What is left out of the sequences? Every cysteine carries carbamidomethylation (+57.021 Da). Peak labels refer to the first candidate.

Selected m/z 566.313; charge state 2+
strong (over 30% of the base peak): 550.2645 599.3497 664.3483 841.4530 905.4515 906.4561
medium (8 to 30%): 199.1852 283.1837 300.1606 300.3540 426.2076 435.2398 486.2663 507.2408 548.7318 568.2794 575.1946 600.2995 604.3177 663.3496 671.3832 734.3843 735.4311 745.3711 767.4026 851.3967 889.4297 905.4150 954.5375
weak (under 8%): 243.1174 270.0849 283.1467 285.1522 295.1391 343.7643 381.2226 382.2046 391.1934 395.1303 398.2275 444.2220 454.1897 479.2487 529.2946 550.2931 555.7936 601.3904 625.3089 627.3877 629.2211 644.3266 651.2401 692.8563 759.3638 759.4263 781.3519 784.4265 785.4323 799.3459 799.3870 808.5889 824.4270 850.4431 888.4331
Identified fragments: 435.24 -> y3; 550.26 -> y4; 663.35 -> y5; 734.38 -> y6; 905.45 -> y8; 486.27 -> y4-CH4SO; 599.35 -> y5-CH4SO; 784.43 -> y7-CH4SO; 841.45 -> y8-CH4SO; 888.43 -> y8-NH3; 444.22 -> y8-H2O++; 954.54 -> y9-CH4SO; 906.46 -> y8 13C
Top hit: LLGNAIDLM(+15.99)R
Estimated probability: 0.99
Modifications: oxidation on M9; Monoisotopic mass: 1130.6118 Da; Matched intensity: 46%; Bonds covered: 5 of 9; From protein: cAMP-dependent protein kinase regulatory subunit (cgs1, P36600); Residues: 376-385; Observed mass: 1130.611 Da; Order not fixed by the main ion series: G3-N4, L8-R10

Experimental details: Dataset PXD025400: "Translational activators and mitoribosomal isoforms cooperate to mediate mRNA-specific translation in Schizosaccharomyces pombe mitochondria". Species of origin: Schizosaccharomyces pombe 927. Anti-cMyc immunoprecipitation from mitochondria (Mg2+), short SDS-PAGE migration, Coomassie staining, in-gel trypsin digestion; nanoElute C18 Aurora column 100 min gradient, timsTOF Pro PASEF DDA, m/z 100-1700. Recorded for this sample: material: mitochondria; extract: anti-cMyc immunoprecipitate. Cleavage enzyme: trypsin. Acquired on timsTOF Pro.